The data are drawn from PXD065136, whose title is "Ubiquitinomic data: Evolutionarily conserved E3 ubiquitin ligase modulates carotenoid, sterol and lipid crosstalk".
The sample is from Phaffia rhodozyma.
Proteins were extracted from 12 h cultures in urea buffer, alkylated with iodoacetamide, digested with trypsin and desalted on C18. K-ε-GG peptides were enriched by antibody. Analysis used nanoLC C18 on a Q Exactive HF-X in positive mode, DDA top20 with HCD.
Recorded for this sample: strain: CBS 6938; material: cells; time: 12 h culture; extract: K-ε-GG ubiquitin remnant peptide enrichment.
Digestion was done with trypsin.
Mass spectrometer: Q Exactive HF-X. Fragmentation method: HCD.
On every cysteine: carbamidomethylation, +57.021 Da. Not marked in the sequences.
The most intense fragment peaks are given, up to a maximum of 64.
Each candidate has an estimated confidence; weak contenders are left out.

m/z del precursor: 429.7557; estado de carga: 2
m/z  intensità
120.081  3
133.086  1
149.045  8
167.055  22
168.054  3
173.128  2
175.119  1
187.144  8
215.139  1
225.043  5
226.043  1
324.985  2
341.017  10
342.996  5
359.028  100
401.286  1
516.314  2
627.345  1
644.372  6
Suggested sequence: TLQDLIR
Estimated probability: 75%
Other contenders: TLQDIIR (prob. 15%)
Matched peaks, taking the likeliest candidate:
175.119 → y1
187.144 → a2
215.139 → b2
401.286 → y3
516.314 → y4
627.345 → y5-NH3
644.372 → y5